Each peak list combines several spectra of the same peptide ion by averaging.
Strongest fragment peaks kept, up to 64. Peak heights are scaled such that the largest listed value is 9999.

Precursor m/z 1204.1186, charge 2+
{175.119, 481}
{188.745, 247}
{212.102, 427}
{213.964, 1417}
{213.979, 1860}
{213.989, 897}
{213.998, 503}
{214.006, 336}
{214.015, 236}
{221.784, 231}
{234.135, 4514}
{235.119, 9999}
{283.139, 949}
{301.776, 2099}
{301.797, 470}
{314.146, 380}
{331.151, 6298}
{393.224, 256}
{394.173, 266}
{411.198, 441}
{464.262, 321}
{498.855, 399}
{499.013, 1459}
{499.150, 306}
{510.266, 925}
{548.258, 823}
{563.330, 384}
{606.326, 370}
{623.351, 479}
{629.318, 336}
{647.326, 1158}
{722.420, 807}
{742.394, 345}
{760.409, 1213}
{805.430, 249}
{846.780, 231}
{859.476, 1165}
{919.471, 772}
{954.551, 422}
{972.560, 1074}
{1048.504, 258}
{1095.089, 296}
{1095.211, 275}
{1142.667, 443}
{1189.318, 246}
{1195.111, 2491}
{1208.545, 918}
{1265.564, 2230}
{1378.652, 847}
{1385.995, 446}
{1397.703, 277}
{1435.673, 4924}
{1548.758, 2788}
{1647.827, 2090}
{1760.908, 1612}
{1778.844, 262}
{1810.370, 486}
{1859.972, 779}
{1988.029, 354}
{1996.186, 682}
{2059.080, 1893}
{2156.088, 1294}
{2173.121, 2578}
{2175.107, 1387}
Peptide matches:
* HPNAGAVLVIGLGC(+57.02)ENNQVAAFR	0.99
Modifications: carbamidomethylation on C14; Monoisotopic mass: 2406.2226 Da; Matched intensity: 71%; Cleavages seen: 17 of 22; From protein: Altronate dehydratase (uxaA, P42604); Taxon: Escherichia coli; Residues the ladder does not order: H1-P2, G5-A6, C14-E15, N17-Q18, A21-F22
Assignments: b(2) 235.119, b(3)-H2O 331.151, y(13) 1435.673, y(14) 1548.758, y(21) 2173.121, precursor-H2O++ 1195.111, y(11) 1265.564, y(15) 1647.827, y(20) 2059.080, y(16) 1760.908, y(21)-NH3 2156.088, b(8) 760.409, b(9) 859.476, b(7) 647.326, b(10) 972.560, int. PNA 283.139, int. PNAGAV 510.266, y(10) 1208.545, y(12) 1378.652, b(6) 548.258, y(17) 1859.972, y(8) 919.471, y(1) 175.119, b(12) 1142.667, int. PNAGA 411.198, int. PN 212.102, b(10)-H2O 954.551, y(5) 563.330, int. NAGA 314.146, y(19) 1988.029, b(8)-H2O 742.394, b(7)-H2O 629.318, y(4) 464.262, y(3) 393.224, y(7) 805.430

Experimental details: The sample comes from Escherichia coli. Spectra were acquired by HCD fragmentation.